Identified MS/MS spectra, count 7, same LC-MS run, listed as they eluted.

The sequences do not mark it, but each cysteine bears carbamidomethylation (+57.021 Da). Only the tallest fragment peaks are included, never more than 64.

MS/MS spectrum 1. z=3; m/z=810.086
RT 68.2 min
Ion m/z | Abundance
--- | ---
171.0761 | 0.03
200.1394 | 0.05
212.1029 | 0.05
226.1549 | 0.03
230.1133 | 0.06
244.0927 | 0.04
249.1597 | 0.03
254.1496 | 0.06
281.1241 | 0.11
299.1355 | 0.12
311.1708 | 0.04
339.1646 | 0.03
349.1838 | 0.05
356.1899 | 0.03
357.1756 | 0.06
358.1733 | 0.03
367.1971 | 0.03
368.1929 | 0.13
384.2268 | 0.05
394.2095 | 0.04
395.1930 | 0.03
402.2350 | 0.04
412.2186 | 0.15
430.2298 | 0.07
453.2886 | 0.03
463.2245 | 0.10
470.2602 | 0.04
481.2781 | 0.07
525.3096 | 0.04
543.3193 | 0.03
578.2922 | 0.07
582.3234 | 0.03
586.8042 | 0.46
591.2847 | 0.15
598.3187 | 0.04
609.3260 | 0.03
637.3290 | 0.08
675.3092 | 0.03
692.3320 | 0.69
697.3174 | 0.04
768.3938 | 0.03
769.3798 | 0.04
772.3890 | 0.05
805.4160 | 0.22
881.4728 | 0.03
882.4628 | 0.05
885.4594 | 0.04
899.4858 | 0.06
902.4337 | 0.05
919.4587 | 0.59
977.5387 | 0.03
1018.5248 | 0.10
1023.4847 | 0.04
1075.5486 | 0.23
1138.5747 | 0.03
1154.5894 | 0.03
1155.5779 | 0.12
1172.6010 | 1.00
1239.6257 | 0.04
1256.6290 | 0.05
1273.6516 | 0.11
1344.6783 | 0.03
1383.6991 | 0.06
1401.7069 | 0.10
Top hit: GATSIIENLQGATPGVNITQNSSR - 99%
Order taken from the database: G1-T3, S4-I5, I6-L9, S22-R24
Peak annotations: y11+ at 1172.60, y6+ at 692.33, y8+ at 919.46, y11++ at 586.80, y10+ at 1075.55, y7+ at 805.42, y5+ at 591.28, b5-H2O+ at 412.22, internal-PGVN at 368.19, b4-H2O+ at 299.14, y12+ at 1273.65, y14+ at 1401.71, y4+ at 463.22, y9+ at 1018.52, y12++ at 637.33, y11-NH3++ at 578.29, internal-PGVNI at 481.28, b5+ at 430.23, internal-IEN at 357.18, internal-PGV at 254.15, b3+ at 230.11, b9+ at 899.49, y14-H2O+ at 1383.70, y3+ at 349.18, internal-GVNI at 384.23, y8-NH3+ at 902.43, b9-NH3+ at 882.46, b3-H2O+ at 212.10, b13-NH3+ at 1239.63, a5+ at 402.24, internal-EN at 244.09, b8-NH3+ at 769.38, y7-H2O++ at 394.21, internal-IIEN at 470.26, b9-H2O+ at 881.47, b12-NH3+ at 1138.57, internal-IEN-H2O at 339.16, internal-QGAT at 358.17, internal-NLQ at 356.19, b8-H2O+ at 768.39, y6-NH3+ at 675.31, y13+ at 1344.68, internal-PGVNIT at 582.32, y11-H2O+ at 1154.59

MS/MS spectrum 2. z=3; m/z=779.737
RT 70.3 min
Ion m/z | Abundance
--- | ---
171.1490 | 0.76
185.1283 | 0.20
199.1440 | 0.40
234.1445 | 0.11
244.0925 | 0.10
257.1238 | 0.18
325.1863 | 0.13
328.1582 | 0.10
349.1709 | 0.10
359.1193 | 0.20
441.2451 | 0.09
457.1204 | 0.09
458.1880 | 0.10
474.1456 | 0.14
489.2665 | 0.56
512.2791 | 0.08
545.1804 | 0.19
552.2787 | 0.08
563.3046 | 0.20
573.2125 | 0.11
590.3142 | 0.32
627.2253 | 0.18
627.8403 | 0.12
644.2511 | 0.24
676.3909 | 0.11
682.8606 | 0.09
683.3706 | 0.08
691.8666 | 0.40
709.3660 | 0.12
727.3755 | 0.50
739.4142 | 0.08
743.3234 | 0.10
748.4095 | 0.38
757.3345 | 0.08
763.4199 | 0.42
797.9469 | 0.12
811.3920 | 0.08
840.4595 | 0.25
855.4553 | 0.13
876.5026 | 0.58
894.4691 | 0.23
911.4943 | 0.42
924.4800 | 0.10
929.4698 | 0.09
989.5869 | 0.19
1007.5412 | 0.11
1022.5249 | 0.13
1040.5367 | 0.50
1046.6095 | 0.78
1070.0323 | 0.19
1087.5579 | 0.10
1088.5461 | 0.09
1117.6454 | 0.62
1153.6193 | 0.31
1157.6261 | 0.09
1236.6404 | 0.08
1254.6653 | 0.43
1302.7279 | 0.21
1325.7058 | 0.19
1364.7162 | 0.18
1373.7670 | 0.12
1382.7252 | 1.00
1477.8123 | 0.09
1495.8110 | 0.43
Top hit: VVADNEDVIGATIEAIHTPSGTK - 99%
Order taken from the database: A3-E6, P19-K23
Peak annotations: y14+ at 1382.73, a2+ at 171.15, y5+ at 489.27, y7+ at 727.38, y10+ at 1040.54, y15+ at 1495.81, y12+ at 1254.67, y9+ at 911.49, b2+ at 199.14, y14++ at 691.87, y15++ at 748.41, y6+ at 590.31, y11+ at 1153.62, y8+ at 840.46, y9-NH3+ at 894.47, internal-DNE at 359.12, y21++ at 1070.03, y13+ at 1325.71, y14-H2O+ at 1364.72, internal-DNED at 474.15, y17++ at 855.46, y10-H2O+ at 1022.52, y16++ at 797.95, y7-H2O+ at 709.37, y12++ at 627.84, internal-NE at 244.09, b7+ at 743.32, internal-NEDV at 458.19, y15-H2O+ at 1477.81, y14-H2O++ at 682.86
Another precursor seems to contribute: LAAGQAGIISLTLDSK, 2+, precursor 779.44. Ions: b2+ at 185.13, y2+ at 234.14, y3+ at 349.17, b5+ at 441.25, b6+ at 512.28, y5+ at 563.30, y6+ at 676.39, y7+ at 763.42, y8+ at 876.50, y9+ at 989.59, y10+ at 1046.61, y11+ at 1117.65, y13+ at 1302.73, y14+ at 1373.77

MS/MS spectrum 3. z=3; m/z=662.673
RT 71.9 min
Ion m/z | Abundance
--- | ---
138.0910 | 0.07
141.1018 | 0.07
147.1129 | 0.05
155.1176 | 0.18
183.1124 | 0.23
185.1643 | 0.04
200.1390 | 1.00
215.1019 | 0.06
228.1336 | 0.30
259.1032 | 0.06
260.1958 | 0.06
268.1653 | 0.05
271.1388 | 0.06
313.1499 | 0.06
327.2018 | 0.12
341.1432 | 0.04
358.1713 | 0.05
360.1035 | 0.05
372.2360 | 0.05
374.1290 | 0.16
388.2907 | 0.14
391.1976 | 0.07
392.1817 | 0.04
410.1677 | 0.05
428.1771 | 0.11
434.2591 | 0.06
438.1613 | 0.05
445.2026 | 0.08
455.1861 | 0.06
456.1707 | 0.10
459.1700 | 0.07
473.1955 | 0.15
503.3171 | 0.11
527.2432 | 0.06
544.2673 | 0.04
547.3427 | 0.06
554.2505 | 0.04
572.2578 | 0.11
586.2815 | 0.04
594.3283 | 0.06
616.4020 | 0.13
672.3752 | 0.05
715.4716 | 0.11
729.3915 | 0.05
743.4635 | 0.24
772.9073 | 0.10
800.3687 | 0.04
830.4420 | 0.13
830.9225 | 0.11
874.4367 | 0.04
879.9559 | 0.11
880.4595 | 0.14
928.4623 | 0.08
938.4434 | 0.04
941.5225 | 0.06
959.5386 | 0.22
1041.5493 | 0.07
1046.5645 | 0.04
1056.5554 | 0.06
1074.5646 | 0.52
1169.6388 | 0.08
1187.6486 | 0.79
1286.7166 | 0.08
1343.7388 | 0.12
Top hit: NLYLDYSASSEPVISLSK - 90%
Order taken from the database: N1-L2, L4-A8, S10-E11, P12-V13, S15-S17
Peak annotations: a2+ at 200.14, b2+ at 228.13, y7+ at 743.46, y9+ at 959.54, b3+ at 391.20, y5+ at 547.34, y4+ at 434.26, y9-H2O+ at 941.52, y7++ at 372.24, y1+ at 147.11, internal-YLD at 392.18, y10+ at 1046.56
Another precursor seems to contribute: NLVDSNGVIDEDVLDKLK, 3+, precursor 662.68. Ions: y2+ at 260.20, b3+ at 327.20, y3+ at 388.29, y4+ at 503.32, y5+ at 616.40, y6+ at 715.47, y9+ at 1074.56, y10+ at 1187.65, y11+ at 1286.72, y12+ at 1343.74

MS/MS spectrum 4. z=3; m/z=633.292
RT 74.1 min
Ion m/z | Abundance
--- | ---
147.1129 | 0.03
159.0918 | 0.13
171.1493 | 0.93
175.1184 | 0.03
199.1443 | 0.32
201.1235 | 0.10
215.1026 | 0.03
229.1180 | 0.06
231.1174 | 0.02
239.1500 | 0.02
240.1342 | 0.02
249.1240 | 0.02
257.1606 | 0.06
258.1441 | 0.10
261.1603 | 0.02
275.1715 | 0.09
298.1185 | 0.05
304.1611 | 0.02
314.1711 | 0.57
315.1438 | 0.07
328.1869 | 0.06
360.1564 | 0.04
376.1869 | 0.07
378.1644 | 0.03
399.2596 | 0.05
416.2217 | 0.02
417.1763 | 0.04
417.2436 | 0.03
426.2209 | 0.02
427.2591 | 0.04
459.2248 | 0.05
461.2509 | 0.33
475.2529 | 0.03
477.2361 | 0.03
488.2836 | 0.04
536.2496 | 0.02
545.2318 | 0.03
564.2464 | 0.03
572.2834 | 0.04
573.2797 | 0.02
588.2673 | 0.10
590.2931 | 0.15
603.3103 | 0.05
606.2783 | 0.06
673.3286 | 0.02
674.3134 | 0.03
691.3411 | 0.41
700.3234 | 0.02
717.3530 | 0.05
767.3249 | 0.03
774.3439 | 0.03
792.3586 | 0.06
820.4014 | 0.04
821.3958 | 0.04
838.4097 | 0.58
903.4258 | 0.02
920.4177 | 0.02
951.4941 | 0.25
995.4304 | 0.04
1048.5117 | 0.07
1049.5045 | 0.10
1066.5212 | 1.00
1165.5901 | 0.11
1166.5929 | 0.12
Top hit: LPYYDDLDWNDAIER - 90%
Order taken from the database: L1-D6, L7-D8
Peak annotations: immonium W at 159.09, y5+ at 603.31, y6+ at 717.35, y4+ at 488.28, b8+ at 995.43, b6+ at 767.32, y3+ at 417.24, y1+ at 175.12, y7+ at 903.43, y6-NH3+ at 700.32, y2+ at 304.16
Another precursor seems to contribute: VVDLFTEWQK, 2+, precursor 632.83. Ions: y1+ at 147.11, b2+ at 199.14, y2+ at 275.17, b3+ at 314.17, y3+ at 461.25, y4+ at 590.29, y5+ at 691.34, y6+ at 838.41, y7+ at 951.49, y8+ at 1066.52, y9+ at 1165.59

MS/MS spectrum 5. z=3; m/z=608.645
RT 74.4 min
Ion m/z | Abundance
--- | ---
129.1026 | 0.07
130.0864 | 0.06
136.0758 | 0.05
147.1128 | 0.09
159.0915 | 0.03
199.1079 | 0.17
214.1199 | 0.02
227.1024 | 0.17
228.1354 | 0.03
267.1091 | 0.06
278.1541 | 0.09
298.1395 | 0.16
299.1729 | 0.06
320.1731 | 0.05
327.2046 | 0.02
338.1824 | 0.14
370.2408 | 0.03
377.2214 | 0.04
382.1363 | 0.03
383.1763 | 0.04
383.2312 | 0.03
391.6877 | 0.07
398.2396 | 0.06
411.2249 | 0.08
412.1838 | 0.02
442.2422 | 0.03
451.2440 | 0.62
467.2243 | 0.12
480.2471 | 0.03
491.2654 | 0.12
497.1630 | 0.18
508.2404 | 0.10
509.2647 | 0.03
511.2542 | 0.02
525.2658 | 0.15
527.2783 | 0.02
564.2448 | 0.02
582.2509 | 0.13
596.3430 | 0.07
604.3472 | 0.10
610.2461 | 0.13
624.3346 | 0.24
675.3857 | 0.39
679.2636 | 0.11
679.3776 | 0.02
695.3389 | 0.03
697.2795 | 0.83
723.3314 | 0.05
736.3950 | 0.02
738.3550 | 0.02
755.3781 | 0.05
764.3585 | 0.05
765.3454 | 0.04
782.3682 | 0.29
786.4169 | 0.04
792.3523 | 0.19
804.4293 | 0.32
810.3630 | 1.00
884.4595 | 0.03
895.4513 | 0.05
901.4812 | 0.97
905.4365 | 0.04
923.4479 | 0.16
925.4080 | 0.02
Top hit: SLHEDDLIPEALNVMK - 99%
Order taken from the database: S1-H3
Peak annotations: b7+ at 810.36, y8+ at 901.48, b6+ at 697.28, y8++ at 451.24, y6+ at 675.39, y7+ at 804.43, a7+ at 782.37, internal-PEALNV at 624.33, b7-H2O+ at 792.35, internal-HEDD at 497.16, internal-PE-CO at 199.11, internal-PE at 227.10, internal-PEA at 298.14, b8+ at 923.45, internal-PEALN at 525.27, b3+ at 338.18, b5+ at 582.25, b4+ at 467.22, y4+ at 491.27, b6-H2O+ at 679.26, y5+ at 604.35, y1+ at 147.11, y2+ at 278.15, internal-IPEA at 411.22, y1-H2O+ at 129.10, internal-ALNV at 398.24, y1-NH3+ at 130.09, internal-HE at 267.11, internal-ALN at 299.17, b3-H2O+ at 320.17, a8+ at 895.45, b8-H2O+ at 905.44, y3+ at 377.22, y7-H2O+ at 786.42, internal-HED at 382.14, internal-LN at 228.14, y8-H2O++ at 442.24, y8-NH3+ at 884.46, b5-H2O+ at 564.24, internal-LNV at 327.20, internal-NV at 214.12

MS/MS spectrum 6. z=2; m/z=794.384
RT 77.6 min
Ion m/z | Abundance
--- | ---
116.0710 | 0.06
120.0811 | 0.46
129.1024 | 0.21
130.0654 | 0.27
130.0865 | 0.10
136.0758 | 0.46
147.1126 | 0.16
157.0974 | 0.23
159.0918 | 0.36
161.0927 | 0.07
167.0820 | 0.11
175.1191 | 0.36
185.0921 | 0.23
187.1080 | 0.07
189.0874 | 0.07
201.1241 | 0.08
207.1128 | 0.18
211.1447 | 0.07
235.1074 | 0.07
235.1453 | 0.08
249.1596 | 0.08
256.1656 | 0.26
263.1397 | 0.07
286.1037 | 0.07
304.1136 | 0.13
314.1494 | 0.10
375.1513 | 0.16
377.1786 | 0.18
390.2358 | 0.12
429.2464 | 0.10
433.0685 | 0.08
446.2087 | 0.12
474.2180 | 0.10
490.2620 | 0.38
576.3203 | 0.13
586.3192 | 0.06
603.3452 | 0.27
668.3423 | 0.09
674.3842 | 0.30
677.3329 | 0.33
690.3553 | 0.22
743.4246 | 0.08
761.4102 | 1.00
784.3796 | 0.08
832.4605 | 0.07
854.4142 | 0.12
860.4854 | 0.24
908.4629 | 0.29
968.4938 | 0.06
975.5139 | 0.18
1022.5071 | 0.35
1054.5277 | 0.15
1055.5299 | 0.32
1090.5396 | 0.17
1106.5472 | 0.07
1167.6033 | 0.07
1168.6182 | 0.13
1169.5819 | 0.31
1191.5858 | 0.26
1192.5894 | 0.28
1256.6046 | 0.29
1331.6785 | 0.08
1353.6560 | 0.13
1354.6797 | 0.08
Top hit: FSPSFNFANWGSVK - 99%
Order taken from the database: F1-S2, F7-A8, G11-V13
Peak annotations: immonium F at 120.08, immonium W at 159.09, y9+ at 1022.51, y12++ at 677.33, y10+ at 1169.58, y11+ at 1256.60, y8+ at 908.46, y6+ at 690.36, y1-H2O+ at 129.10, a2+ at 207.11, y1+ at 147.11, y5+ at 576.32, y12+ at 1353.66, y4+ at 390.24, y1-NH3+ at 130.09, b3-H2O+ at 314.15, b2+ at 235.11
Another precursor seems to contribute: GVVYISLADNMLYK, 2+, precursor 793.42. Ions: b2+ at 157.10, b3+ at 256.17, y5+ at 668.34, y9+ at 1054.53, y10+ at 1167.60

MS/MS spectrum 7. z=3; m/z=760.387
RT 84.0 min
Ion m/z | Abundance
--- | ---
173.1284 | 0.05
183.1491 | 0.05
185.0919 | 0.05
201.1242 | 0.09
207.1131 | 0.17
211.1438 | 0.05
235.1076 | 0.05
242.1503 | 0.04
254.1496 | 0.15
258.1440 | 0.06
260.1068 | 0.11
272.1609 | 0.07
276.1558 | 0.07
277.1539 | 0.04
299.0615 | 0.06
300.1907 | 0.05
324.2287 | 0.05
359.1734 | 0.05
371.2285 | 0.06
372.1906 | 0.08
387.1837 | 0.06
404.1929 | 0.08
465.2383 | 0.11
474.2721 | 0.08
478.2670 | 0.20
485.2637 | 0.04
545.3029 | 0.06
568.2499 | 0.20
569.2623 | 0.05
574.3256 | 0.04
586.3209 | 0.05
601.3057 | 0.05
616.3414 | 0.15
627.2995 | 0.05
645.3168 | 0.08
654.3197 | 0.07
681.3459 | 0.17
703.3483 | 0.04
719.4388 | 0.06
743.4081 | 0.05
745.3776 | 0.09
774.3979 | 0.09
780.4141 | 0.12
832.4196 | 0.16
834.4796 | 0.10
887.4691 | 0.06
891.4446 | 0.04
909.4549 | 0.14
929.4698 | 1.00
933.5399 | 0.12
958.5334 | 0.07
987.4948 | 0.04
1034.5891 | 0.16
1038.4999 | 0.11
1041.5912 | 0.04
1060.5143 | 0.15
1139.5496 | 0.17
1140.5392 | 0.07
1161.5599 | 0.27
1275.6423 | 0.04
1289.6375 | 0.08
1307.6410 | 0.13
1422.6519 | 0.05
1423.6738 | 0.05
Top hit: SFGGMPILTTITMPSEAAGIER - 90%
Order taken from the database: S1-F2, G3-I11, G19-R22
Peak annotations: y9+ at 929.47, y11+ at 1161.56, a2+ at 207.11, y8+ at 832.42, y10+ at 1060.51, y6+ at 616.34, y9++ at 465.24, y7+ at 745.38, y4+ at 474.27, y5+ at 545.30, internal-PIL at 324.23, b2+ at 235.11, internal-AGI at 242.15, b10-H2O+ at 987.49
Another precursor seems to contribute: GTIVMQLLDPATEEVIYEEK, 3+, precursor 760.06. Ions: b3+ at 272.16, y2+ at 276.16, b4+ at 371.23, y5+ at 681.35, b7+ at 743.41, y6+ at 780.41, y7+ at 909.45, y8+ at 1038.50, y9+ at 1139.55, y11+ at 1307.64

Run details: The sample was prepared from Segatella baroniae B14. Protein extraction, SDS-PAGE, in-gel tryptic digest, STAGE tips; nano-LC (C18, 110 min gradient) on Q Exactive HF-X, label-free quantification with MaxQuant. Experimental condition: strain: B14; material: cells; medium: M2-B. Proteins were cut into peptides with trypsin. Peptide fragmentation: HCD.